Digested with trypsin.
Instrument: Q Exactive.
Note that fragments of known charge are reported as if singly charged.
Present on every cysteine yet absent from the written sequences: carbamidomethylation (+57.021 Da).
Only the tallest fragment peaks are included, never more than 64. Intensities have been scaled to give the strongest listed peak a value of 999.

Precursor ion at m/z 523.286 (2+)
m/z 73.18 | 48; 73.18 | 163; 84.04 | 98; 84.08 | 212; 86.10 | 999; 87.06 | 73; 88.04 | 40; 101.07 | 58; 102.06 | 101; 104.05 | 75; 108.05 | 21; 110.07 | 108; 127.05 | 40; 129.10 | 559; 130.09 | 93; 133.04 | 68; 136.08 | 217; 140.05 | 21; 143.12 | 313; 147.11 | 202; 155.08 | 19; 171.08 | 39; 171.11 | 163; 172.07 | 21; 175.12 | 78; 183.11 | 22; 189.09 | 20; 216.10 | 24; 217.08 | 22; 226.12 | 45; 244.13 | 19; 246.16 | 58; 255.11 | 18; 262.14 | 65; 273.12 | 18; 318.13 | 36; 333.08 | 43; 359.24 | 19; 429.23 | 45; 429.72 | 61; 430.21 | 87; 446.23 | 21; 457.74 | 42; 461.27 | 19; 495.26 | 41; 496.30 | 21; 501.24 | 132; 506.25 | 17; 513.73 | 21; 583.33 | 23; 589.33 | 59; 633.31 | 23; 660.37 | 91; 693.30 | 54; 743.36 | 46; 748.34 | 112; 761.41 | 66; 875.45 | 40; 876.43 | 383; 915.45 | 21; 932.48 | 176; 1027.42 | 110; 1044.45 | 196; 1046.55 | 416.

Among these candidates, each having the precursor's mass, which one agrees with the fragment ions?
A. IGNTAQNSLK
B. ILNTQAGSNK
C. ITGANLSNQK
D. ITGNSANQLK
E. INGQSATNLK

A, which is IGNTAQNSLK.

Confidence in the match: 0.99
Fragment assignments:
147.11  y1
461.27  y4
589.33  y5
660.37  y6
761.41  y7
875.45  y8
932.48  y9
171.11  b2
129.10  y1-18
130.09  y1-17
429.23  y8-18^2
429.72  y8-17^2
915.45  y9-17
457.74  y9-18^2
143.12  a2
255.11  int GNT-18
273.12  int GNT
84.04  Imm-Q-17
84.08  Imm-K-17
86.10  Imm-L/I
87.06  Imm-N
101.07  Imm-Q